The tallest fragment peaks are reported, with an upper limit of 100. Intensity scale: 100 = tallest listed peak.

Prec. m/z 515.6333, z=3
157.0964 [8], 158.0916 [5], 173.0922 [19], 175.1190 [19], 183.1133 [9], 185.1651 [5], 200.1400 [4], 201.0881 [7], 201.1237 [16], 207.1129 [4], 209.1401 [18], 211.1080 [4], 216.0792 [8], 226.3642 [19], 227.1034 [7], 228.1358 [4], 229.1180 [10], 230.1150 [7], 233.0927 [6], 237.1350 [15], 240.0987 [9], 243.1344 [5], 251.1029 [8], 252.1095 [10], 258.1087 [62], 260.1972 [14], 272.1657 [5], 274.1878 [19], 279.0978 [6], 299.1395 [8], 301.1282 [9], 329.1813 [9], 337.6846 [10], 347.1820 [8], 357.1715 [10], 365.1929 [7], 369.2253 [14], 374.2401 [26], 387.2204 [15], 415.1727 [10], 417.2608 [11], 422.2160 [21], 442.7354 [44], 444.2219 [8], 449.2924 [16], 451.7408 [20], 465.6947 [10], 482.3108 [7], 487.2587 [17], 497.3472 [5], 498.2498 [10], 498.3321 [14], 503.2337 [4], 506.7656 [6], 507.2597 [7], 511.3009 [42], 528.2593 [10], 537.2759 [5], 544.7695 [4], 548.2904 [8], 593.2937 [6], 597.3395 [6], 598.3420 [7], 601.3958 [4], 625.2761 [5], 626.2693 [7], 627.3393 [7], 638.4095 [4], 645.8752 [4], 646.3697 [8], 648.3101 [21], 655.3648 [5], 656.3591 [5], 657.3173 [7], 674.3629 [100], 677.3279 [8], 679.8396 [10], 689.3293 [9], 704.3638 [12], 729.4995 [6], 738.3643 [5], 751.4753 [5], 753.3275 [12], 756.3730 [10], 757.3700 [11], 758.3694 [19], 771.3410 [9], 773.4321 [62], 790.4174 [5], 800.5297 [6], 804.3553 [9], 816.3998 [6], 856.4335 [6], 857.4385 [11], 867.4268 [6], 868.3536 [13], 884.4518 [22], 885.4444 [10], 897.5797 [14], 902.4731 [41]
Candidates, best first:
#1 HVQGPEPAKEVLLK (0.90)
PTMs: none; Chemical formula: C70H117N19O20; Calculated monoisotopic mass: 1543.8722 Da; Mass error: +3.8 ppm; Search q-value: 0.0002; Observed mass: 1543.878 Da; Order taken from the database: H1-V2, P5-E6, V11-L12, L13-K14
Peaks accounted for: 209.1401 is a2 | 237.1350 is b2 | 260.1972 is y2 | 347.1820 is b3-H2O | 365.1929 is b3 | 422.2160 is b4 | 449.2924 is y8++ | 537.2759 is b10++ | 601.3958 is y5 | 645.8752 is y12-H2O++ | 646.3697 is y12-NH3++ | 648.3101 is b6 | 729.4995 is y6 | 800.5297 is y7 | 816.3998 is b8 | 897.5797 is y8

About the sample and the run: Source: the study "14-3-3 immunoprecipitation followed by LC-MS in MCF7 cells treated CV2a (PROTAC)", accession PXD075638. The sample comes from Homo sapiens. Pan-14-3-3 antibody immunoprecipitation from 1 mg lysate on protein A/G magnetic beads, on-bead trypsin digestion, C18 desalting; nanoLC C18 50 cm, 68 min gradient, Orbitrap Exploris 480, DDA HCD positive mode. Sample conditions: strain: MCF7; material: cells; extract: pan-14-3-3 immunoprecipitation. The protease used was trypsin. Mass spectrometer Orbitrap Exploris 480, fragmentation HCD.